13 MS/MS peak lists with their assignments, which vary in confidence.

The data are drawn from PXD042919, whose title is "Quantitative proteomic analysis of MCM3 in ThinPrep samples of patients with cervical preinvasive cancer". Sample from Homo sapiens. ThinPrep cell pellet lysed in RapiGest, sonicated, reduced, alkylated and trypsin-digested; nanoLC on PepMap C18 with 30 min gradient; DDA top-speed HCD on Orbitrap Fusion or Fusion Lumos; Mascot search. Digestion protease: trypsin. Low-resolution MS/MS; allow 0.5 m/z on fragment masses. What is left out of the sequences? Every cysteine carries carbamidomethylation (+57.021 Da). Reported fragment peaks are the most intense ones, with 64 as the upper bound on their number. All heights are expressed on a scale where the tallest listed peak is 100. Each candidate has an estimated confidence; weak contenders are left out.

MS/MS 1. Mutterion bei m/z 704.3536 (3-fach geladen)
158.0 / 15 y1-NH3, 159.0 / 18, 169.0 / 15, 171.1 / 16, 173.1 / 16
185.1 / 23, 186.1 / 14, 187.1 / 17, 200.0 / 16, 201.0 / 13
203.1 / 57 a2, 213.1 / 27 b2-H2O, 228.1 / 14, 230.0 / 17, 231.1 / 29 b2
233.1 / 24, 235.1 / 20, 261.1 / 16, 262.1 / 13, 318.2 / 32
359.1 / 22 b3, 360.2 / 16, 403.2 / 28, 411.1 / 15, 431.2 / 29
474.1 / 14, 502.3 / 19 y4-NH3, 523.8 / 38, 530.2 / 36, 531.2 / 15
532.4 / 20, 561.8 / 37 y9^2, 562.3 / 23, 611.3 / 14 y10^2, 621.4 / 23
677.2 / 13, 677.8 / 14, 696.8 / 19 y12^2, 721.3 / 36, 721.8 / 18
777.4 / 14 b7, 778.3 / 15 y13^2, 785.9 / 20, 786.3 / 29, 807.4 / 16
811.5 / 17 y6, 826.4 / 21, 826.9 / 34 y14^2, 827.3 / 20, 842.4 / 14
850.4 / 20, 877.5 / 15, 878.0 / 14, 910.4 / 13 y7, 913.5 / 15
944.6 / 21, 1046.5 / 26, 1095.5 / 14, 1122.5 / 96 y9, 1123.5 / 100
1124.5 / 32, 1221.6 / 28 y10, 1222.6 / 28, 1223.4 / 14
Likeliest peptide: MVQTPYGIVPDVYEKESR
Estimated confidence: very high, 99%

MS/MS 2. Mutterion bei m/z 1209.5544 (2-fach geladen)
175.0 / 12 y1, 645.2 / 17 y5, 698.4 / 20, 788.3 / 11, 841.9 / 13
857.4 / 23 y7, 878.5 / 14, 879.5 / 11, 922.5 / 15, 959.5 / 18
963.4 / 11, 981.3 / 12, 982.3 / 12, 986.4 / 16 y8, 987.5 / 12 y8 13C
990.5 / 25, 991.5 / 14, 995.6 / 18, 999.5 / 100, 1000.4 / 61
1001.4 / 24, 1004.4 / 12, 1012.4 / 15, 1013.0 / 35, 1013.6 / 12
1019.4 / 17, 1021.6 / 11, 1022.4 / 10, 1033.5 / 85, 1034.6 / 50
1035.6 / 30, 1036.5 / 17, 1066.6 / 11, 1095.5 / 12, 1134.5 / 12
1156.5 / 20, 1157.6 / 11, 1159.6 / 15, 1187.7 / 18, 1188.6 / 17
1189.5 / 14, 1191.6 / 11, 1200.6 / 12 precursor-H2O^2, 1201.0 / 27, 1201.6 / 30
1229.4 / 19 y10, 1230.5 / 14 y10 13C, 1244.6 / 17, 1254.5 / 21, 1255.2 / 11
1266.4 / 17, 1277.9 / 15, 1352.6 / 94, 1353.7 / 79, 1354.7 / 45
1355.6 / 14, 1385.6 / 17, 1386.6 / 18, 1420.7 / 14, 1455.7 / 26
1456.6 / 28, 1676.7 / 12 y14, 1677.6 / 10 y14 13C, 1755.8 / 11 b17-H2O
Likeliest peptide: VGTTVGQVCATDKDEPDTMHTR
Estimated confidence: high, 90%

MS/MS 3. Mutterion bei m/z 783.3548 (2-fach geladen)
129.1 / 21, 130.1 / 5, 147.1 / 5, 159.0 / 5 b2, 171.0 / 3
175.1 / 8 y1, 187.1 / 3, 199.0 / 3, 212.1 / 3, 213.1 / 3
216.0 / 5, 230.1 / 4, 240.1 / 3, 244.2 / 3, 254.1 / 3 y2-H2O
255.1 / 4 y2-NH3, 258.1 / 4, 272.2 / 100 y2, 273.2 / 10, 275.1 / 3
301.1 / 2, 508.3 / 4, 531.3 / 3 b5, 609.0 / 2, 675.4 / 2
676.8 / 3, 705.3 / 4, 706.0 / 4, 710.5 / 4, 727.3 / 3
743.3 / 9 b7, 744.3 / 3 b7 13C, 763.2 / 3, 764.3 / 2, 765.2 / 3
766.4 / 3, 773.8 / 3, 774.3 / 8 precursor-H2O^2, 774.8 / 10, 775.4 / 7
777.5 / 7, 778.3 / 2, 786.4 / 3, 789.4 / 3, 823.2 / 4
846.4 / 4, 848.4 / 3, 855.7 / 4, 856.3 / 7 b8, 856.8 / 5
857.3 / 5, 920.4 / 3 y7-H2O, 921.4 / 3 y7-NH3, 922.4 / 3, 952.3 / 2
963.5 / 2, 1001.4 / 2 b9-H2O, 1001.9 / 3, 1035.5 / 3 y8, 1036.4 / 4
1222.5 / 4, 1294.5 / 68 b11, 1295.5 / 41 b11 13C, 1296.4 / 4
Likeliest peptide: ASRSEPDLYCDPR
Estimated confidence: very high, 99%

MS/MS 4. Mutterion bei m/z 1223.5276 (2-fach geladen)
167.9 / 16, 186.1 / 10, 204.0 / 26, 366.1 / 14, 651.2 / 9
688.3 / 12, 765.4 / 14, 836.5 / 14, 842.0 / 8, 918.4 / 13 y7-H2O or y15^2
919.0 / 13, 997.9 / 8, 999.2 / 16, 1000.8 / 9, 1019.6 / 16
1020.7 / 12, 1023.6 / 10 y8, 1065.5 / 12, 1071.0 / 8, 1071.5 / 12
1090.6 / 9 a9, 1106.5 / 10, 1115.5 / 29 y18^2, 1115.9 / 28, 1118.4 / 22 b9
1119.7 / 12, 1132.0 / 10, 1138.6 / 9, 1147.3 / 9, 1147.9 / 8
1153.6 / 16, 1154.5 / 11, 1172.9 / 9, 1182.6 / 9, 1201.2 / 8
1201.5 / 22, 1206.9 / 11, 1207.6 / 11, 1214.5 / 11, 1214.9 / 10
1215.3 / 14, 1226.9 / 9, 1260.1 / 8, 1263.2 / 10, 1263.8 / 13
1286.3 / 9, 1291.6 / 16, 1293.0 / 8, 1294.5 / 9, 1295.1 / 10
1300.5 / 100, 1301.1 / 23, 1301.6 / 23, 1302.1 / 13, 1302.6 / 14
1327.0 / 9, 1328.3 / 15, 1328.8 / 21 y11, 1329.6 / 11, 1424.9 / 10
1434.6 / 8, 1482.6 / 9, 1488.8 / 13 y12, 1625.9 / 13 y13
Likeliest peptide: TDSFCPLHCPAHSHYSICTR
Estimated confidence: very high, 99%

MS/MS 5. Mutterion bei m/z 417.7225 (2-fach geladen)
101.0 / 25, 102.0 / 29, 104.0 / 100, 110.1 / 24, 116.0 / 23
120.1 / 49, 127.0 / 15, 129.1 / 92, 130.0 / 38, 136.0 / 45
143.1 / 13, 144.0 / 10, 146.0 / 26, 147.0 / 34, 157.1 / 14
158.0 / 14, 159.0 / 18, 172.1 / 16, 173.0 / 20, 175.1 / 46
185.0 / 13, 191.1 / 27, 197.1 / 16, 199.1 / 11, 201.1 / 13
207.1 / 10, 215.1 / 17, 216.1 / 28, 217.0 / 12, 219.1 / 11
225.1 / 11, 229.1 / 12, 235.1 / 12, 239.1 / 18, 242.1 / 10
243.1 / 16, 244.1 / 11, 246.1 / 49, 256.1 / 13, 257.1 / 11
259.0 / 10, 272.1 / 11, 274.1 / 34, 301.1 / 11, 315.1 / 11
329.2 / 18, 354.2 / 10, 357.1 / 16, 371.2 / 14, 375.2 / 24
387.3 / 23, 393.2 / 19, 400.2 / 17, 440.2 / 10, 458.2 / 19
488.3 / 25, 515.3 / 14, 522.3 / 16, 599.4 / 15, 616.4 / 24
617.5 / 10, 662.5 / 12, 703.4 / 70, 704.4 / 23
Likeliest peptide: unknown

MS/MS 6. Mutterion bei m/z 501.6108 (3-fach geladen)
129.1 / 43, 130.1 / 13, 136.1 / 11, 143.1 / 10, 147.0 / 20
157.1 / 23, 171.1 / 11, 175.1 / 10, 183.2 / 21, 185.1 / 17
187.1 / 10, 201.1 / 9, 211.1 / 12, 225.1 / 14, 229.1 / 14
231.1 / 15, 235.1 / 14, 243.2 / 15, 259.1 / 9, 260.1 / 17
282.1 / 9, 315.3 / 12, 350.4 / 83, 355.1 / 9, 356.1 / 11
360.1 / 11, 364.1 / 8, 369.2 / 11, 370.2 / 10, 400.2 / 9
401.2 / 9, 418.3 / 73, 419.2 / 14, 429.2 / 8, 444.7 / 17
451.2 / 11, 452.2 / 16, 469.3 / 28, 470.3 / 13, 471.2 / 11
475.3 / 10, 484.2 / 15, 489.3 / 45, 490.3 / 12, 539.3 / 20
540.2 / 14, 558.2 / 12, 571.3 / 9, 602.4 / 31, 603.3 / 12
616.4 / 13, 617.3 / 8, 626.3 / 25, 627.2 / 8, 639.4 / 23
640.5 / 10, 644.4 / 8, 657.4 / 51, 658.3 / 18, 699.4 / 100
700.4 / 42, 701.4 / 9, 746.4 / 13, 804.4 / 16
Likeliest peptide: none found

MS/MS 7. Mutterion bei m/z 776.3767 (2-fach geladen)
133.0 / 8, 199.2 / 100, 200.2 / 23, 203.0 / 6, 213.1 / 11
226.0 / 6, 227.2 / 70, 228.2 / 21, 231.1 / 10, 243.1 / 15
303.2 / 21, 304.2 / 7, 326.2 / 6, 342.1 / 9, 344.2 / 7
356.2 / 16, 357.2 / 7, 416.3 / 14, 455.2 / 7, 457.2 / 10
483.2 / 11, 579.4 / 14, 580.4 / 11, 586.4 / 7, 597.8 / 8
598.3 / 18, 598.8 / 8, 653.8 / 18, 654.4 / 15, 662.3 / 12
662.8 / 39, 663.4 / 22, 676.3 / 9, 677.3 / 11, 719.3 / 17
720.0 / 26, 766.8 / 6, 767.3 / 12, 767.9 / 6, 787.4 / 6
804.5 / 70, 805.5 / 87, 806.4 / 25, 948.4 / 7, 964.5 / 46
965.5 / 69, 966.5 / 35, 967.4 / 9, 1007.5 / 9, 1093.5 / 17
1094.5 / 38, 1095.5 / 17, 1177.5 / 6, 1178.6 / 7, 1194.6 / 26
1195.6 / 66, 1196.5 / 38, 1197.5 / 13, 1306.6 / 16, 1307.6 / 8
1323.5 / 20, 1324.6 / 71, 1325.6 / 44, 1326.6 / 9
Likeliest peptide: none found

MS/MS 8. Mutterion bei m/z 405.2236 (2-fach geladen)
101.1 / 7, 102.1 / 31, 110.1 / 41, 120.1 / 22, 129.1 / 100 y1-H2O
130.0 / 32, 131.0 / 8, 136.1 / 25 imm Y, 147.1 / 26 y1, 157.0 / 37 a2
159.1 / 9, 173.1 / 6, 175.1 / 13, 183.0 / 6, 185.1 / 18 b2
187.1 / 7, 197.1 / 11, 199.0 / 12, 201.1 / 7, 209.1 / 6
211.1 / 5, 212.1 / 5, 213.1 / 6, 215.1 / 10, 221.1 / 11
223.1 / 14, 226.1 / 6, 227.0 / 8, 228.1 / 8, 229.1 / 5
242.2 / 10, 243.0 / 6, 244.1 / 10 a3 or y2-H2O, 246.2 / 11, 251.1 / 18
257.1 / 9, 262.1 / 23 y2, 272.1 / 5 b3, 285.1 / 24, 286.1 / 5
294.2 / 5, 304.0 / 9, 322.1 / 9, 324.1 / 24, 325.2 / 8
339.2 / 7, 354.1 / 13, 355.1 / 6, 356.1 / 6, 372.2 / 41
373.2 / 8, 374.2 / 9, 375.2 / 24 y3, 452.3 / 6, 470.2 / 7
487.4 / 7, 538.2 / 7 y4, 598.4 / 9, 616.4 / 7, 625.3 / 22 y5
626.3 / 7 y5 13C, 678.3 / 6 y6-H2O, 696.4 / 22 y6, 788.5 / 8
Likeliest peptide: LASYLDK
Estimated confidence: high, 95%

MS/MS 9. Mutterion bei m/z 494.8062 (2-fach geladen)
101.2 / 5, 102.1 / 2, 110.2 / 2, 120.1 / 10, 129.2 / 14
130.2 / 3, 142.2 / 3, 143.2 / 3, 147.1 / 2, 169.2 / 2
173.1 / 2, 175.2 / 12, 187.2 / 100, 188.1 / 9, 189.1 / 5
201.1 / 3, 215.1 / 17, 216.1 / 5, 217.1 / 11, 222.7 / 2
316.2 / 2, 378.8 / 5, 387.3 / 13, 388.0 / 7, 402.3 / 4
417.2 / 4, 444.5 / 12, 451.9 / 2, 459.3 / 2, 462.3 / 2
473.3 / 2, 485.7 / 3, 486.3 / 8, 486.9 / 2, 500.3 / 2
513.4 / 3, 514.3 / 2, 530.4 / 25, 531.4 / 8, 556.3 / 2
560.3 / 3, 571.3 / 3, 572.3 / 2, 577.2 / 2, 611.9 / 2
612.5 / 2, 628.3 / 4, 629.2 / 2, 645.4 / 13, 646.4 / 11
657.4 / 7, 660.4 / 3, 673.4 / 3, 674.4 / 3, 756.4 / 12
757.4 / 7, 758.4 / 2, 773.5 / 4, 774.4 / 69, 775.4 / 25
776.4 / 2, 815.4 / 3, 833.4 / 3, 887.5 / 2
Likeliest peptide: unidentified

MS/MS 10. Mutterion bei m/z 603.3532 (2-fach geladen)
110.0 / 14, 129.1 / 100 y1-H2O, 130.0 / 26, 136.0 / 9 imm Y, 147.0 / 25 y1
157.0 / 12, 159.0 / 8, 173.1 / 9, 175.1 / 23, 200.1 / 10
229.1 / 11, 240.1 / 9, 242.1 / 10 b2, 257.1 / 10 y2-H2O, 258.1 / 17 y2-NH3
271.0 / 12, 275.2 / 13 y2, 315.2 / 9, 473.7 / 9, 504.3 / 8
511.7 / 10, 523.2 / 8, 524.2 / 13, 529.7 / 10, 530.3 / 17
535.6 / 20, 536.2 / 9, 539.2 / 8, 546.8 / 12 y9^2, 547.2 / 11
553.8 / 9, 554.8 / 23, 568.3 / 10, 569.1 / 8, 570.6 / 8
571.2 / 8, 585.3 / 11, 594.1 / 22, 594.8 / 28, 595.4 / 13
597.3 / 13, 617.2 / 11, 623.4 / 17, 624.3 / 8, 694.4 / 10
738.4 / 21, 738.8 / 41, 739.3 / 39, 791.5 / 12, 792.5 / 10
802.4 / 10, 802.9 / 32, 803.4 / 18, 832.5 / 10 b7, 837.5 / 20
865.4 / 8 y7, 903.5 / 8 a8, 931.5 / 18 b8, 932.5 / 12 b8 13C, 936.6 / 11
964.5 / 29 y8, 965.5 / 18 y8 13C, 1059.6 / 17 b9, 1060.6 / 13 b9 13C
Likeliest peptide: IKVGRDYVQK
Estimated confidence: very high, 98%

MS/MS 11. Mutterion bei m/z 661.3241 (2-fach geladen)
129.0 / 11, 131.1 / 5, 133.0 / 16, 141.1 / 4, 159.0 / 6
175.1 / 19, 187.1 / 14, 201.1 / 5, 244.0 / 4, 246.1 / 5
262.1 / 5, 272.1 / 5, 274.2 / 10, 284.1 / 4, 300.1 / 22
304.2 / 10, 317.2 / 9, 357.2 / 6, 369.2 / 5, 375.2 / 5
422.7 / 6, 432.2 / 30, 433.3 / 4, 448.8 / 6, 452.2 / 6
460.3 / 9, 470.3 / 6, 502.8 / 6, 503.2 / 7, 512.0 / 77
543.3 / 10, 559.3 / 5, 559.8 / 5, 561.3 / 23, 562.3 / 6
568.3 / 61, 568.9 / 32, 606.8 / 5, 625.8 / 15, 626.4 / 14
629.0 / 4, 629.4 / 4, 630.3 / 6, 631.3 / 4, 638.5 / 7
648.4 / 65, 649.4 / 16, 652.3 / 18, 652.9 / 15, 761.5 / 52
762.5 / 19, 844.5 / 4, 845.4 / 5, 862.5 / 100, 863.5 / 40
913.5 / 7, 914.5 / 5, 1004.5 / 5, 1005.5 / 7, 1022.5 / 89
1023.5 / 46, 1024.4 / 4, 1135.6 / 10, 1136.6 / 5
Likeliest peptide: no confident match

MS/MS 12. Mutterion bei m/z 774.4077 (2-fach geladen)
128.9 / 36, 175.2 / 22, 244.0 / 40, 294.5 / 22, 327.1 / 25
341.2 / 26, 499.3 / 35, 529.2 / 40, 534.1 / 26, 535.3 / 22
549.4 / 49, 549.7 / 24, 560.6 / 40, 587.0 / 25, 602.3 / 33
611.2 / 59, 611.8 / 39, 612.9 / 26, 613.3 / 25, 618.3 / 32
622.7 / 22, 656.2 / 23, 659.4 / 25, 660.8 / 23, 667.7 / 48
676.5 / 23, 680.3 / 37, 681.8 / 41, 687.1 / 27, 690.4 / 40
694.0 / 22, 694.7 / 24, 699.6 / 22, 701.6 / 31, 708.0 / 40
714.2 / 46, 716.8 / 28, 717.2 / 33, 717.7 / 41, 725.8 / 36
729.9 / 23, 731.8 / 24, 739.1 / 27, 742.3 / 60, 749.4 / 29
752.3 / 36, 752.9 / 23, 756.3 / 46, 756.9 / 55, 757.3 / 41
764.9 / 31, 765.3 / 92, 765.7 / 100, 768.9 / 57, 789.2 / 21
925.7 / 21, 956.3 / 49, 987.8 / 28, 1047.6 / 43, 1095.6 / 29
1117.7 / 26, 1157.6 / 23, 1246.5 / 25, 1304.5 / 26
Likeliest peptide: unknown

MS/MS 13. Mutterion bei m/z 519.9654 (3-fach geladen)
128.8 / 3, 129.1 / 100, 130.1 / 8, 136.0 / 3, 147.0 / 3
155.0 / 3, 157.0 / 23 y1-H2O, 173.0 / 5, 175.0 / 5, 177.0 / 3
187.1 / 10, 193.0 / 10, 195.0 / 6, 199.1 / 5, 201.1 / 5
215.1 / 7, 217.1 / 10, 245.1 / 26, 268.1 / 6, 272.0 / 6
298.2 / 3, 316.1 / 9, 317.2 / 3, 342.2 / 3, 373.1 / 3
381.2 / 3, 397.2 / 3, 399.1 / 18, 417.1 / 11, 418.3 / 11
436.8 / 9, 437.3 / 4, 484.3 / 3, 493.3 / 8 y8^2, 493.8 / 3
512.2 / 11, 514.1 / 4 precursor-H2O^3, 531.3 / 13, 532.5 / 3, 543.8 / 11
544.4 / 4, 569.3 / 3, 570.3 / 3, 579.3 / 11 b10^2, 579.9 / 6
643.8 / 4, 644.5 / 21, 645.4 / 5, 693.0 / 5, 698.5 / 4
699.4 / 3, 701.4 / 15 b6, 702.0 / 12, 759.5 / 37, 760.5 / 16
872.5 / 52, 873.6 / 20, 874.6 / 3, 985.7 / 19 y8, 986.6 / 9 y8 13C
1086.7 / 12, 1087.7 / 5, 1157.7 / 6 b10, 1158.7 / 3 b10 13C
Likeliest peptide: KMEALKPLFVEPR
Estimated confidence: very low, 35%